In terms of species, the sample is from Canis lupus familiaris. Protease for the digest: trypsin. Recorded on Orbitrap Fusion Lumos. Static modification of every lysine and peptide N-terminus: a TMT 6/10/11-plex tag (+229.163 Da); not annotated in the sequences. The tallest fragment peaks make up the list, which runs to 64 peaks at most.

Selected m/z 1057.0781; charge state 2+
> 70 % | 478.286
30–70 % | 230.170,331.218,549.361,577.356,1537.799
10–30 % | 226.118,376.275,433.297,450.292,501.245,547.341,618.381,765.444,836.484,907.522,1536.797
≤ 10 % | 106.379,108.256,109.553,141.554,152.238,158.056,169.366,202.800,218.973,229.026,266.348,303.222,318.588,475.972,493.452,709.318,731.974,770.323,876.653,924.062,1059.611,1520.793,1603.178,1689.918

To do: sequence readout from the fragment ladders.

Precursor m/z = 1057.0781, charge = 2+, neutral mass = 2112.142 Da.

Start at 19.018 (water plus a proton) and follow the y series from the C-terminus:
y1 376.275: +357.257 = K(+229.16)
y2 433.297: +57.022 = G
y3 547.341: +114.044 = N
y4 618.381: +71.040 = A
y5 765.444: +147.063 = F
y6 836.484: +71.040 = A
y7 907.522: +71.038 = A
y 1536.797: +629.275 = an unread stretch
The gap from the last y ion to the whole peptide (MH+) is 576.35, which corresponds to an unread stretch

b series | from N-terminus | start H+ (1.007):
b1 331.218: +330.211 = T with the terminal +229.16
b2 478.286: +147.068 = F
b3 577.356: +99.070 = V

Sequence with mass gaps: TFV<629.275>AAFANGK.

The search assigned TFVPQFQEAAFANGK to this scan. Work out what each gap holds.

PQFQE weighs 629.281, for the gap of 629.275.
The whole peptide comes to 2112.141 Da, against 2112.142 measured.

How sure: very high, 99%
Fragment annotation: 376.28 is y1, 433.30 is y2, 547.34 is y3, 618.38 is y4, 765.44 is y5, 836.48 is y6, 907.52 is y7, 1536.80 is y12, 331.22 is b1, 478.29 is b2, 577.36 is b3, 303.22 is a1, 450.29 is a2, 549.36 is a3, 226.12 is int. PQ, 501.25 is int. PQFQ, 230.17 is tag ion